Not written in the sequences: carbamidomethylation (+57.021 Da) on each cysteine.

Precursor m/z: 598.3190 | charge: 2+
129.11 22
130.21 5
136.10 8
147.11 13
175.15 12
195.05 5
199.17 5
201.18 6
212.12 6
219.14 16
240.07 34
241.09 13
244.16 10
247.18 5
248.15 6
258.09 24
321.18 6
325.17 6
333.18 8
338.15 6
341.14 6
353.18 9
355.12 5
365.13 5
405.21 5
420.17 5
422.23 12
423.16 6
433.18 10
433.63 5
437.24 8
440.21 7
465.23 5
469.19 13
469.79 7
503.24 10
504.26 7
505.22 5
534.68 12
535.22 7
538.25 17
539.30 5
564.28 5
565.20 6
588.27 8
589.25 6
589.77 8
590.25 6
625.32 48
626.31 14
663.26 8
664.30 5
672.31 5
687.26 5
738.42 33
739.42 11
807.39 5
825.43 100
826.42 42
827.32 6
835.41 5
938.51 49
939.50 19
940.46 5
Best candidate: EQISLSTVYR (99%)
Modifications: none; Elemental formula: C52H86N14O18; Theoretical neutral mass: 1194.6245 Da; Precursor mass error: -0.8 ppm; Backbone bonds with an ion: 8 of 9; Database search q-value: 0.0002; From protein: Ferric uptake regulator, Fur family (Tery_3404, Q10Z19); Position in protein: 54-63; Organism: Trichodesmium erythraeum; Order not fixed by the main ion series: E1-Q2
Annotated peaks: 175.15 y1 +R, 338.15 y2 +Y, 437.24 y3 +V, 538.25 y4 +T, 625.32 y5 +S, 738.42 y6 +L, 825.43 y7 +S, 938.51 y8 +I, 469.79 y8^2+, 258.09 b2 +EQ, 321.18 y2-NH3, 420.17 y3-NH3, 807.39 y7-H2O, 240.07 b2-H2O, 353.18 b3-H2O, 440.21 b4-H2O, 136.10 imm(Y), 539.30 y4 isotope, 626.31 y5 isotope, 739.42 y6 isotope, 826.42 y7 isotope, 939.50 y8 isotope

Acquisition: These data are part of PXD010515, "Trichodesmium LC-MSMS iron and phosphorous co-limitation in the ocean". Derived from Trichodesmium erythraeum IMS101. Experimental condition: strain: IMS101. Digested with trypsin. Instrument used: Orbitrap Fusion. Fragment masses are of low resolution, good to about 0.5 m/z.